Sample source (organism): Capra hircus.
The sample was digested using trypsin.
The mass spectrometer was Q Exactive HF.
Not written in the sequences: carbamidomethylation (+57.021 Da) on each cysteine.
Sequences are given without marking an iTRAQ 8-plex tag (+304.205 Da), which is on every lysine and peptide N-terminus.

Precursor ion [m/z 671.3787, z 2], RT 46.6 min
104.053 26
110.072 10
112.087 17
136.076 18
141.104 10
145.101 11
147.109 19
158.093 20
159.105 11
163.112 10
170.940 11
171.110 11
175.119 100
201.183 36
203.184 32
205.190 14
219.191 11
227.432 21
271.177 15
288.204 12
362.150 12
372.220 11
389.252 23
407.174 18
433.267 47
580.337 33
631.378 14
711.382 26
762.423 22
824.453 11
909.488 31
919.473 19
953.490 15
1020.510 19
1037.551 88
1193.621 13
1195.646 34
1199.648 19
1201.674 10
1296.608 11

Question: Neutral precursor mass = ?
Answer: 1340.743 Da = 2 × (m/z − 1.00728).

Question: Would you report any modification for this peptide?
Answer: No, none to report.

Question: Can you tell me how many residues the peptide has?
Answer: Its length is 8 residues.

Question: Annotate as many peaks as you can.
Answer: y1 = 175.119 | y2 = 288.204 | y3 = 389.252 | y5 = 631.378 | y6 = 762.423 | y7 = 909.488 | b1 = 433.267 | b2 = 580.337 | b3 = 711.382 | b4 = 824.453 | b5 = 953.490 | y1-17 = 158.093 | y2-17 = 271.177 | y3-17 = 372.220 | Imm-M = 104.053 | Imm-R-17 = 112.087

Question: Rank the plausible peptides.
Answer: QFMLETLR
ID confidence: 0.99
Runners-up: none in contention

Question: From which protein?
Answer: Hyaluronidase (A0A8C2SH23), residues 188 to 195; it is shared, with other genes numbering 1.

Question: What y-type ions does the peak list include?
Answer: y1, y2, y3, y5, y6 and y7.

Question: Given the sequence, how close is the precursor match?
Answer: Theory gives m/z 671.3787; the error is then 0.0 ppm.